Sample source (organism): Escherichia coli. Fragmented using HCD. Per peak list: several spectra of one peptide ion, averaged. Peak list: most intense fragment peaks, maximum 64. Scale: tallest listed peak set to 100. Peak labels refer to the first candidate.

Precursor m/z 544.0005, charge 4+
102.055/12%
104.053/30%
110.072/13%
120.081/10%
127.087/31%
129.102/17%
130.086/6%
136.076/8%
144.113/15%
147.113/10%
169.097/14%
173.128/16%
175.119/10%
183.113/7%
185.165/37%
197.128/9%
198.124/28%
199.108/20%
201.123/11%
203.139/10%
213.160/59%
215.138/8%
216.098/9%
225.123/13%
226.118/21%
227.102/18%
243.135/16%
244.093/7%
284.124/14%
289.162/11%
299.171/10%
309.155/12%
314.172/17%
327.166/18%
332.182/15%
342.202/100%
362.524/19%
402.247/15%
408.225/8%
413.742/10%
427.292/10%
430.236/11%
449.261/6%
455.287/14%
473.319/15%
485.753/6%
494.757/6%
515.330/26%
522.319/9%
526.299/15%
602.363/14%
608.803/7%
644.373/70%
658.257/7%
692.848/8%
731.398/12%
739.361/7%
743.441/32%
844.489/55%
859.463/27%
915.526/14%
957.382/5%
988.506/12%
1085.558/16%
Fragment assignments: 104.053 [imm. M], 859.463 [y8], 362.524 [y10³⁺], 129.102 [y1-H2O], 1085.558 [y10], 473.319 [y4], 602.363 [y5], 284.124 [int(PEG)], 110.072 [imm. H], 731.398 [y6], 102.055 [imm. E], 988.506 [y9], 430.236 [y8²⁺], 147.113 [y1], 216.098 [a2], 136.076 [imm. Y], 692.848 [y13²⁺], 608.803 [y11²⁺], 658.257 [b5], 244.093 [b2], 485.753 [y9-H2O²⁺], 130.086 [y1-NH3], 494.757 [y9²⁺], 957.382 [b8]
Sequence: NENYHMPAMPEGAEEGIRK
Estimated confidence: high
Modified residues: none | Calculated monoisotopic mass: 2171.9728 Da | Cleavages seen: 11 of 18 | Taxon: Escherichia coli | Residues whose order the peaks leave open: N1-E2, N3-H5, P7-A8, G12-A13, G16-R18